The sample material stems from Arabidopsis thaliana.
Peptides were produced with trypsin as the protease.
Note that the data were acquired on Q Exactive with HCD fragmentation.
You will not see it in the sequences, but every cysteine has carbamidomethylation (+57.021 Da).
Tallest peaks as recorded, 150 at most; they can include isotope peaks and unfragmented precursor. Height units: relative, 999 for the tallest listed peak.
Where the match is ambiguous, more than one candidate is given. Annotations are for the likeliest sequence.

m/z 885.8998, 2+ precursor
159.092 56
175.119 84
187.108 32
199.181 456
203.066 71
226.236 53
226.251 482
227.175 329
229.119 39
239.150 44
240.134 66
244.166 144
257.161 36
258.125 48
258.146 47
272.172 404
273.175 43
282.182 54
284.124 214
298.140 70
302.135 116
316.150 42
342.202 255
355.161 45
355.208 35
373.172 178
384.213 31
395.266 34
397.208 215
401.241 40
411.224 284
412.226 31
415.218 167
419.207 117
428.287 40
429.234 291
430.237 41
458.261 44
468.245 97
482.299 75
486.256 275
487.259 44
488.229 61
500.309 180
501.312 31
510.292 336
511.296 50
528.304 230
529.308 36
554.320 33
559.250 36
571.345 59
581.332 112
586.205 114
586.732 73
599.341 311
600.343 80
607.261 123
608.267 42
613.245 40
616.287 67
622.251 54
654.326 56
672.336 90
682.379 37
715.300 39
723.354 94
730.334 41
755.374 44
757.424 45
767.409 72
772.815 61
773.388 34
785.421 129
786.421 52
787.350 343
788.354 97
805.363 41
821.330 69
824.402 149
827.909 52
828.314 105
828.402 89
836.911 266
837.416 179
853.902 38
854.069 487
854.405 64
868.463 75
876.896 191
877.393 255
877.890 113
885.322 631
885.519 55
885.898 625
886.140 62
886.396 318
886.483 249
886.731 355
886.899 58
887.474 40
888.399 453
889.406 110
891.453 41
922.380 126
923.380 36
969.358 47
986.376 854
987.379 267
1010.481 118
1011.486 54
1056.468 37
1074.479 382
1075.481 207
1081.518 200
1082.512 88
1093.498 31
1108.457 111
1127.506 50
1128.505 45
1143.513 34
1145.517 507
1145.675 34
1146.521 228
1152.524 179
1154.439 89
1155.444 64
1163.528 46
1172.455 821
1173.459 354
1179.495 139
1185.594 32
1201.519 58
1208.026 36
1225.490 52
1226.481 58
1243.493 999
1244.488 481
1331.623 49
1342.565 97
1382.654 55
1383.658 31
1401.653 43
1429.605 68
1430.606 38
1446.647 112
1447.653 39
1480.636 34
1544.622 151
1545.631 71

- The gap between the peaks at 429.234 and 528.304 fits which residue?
  The interval measures 99.070 and matches valine (V), residue mass 99.068.

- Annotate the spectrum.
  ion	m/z
y1 +R	175.119
y2 +P	272.172
y3 +M[Oxidation]	419.207
y4 +S[Phospho]	586.205
y6 +NQ	828.314
y8 +TG	986.376
y9 +W	1172.455
y9++	586.732
y10 +A	1243.493
y10++	622.251
y11 +V	1342.565
y12 +S	1429.605
y12++	715.300
y13 +D	1544.622
y13++	772.815
b2 +LI	227.175
b3 +D	342.202
b4 +S	429.234
b5 +V	528.304
b6 +A	599.341
b7 +W	785.421
b11	1185.594
y3-CH4SO	355.208
y4-H3PO4	488.229
y5-H3PO4	616.287
y6-H3PO4	730.334
y7-H3PO4	787.350
y7-CH4SO	821.330
y8-H3PO4	888.399
y8-CH4SO	922.380
y8-NH3	969.358
y9-H3PO4	1074.479
y9-CH4SO	1108.457
y9-H2O	1154.439
y10-H3PO4	1145.517
y10-CH4SO	1179.495
y10-H2O	1225.490
y10-H2O++	613.245
y12-H3PO4	1331.623
y13-H3PO4	1446.647
b4-H2O	411.224
b5-H2O	510.292
b6-H2O	581.332
b7-H2O	767.409
b8-H2O	868.463
b13-H3PO4	1401.653
a2	199.181
a4	401.241
a5	500.309
a6	571.345
a7	757.424
precursor-H3PO4++	836.911
precursor-CH4SO++	853.902
precursor-H2O++	876.896
precursor-NH3++	877.393
precursor++	885.898
int(SV)	187.108
int(DS)	203.066
int(ID)	229.119
int(SVA-H2O)	240.134
int(AW)	258.125
int(SVA)	258.146
int(DSV-H2O)	284.124
int(IDS-H2O)	298.140
int(DSV)	302.135
int(IDS)	316.150
int(DSVA)	373.172
int(IDSV)	415.218
immonium W	159.092
y2 isotope	273.175
b4-H2O isotope	412.226
b4 isotope	430.237
a5 isotope	501.312
b5-H2O isotope	511.296
b5 isotope	529.308
b6 isotope	600.343
b7 isotope	786.421
y7-H3PO4 isotope	788.354
precursor-H3PO4++ isotope	837.416
precursor-CH4SO++ isotope	854.405
precursor-NH3++ isotope	877.890
precursor++ isotope	886.396
precursor++ 2nd isotope	886.899
y8-H3PO4 isotope	889.406
y8-CH4SO isotope	923.380
y8 isotope	987.379
y9-H3PO4 isotope	1075.481
y10-H3PO4 isotope	1146.521
y9-H2O isotope	1155.444
y9 isotope	1173.459
y10 isotope	1244.488
y12 isotope	1430.606
y13-H3PO4 isotope	1447.653
y13 isotope	1545.631

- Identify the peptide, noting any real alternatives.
  1. LIDSVAWTGNQS[Phospho]M[Oxidation]PR | almost certain

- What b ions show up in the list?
  b2, b3, b4, b5, b6, b7 and b11.